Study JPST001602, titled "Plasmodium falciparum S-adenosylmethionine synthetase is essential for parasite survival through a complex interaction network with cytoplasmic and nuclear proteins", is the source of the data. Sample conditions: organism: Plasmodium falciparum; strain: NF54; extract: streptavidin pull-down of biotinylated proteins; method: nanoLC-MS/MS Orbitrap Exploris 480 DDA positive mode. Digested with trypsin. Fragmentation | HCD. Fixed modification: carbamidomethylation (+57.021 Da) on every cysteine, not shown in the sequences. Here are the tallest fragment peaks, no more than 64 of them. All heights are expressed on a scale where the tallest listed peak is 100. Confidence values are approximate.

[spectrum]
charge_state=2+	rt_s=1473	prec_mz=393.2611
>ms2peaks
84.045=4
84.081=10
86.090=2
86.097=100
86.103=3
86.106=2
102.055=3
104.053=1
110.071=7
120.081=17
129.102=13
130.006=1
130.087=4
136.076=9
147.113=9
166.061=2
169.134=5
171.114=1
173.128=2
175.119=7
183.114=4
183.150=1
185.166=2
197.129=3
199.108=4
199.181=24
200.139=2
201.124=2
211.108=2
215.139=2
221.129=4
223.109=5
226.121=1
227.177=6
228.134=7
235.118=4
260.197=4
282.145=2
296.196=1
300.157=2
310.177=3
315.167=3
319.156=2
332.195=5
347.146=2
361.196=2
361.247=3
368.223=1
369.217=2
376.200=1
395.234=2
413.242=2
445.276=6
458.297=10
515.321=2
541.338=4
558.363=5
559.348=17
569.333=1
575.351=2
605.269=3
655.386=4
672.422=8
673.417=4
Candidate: IITPTLK
Probability correct: 98%
Calculated monoisotopic mass: 784.5058 Da | Mass error: +2.3 ppm | Bond coverage: 6 of 6 | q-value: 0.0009 | Observed mass: 784.508 Da
Matched peaks: imm(K-NH3) at 84.08; imm(L/I) at 86.10; y_1-H2O+ at 129.10; y_1-NH3+ at 130.09; y_1+ at 147.11; internal TP-CO at 171.11; internal IT-H2O at 197.13; internal TP at 199.11; a_2+ at 199.18; internal IT at 215.14; b_2+ at 227.18; y_2+ at 260.20; internal TPT-H2O at 282.15; internal TPT at 300.16; y_3+ at 361.25; internal ITPT at 413.24; y_4+ at 458.30; y_5-H2O+ at 541.34; y_5+ at 559.35; y_6+ at 672.42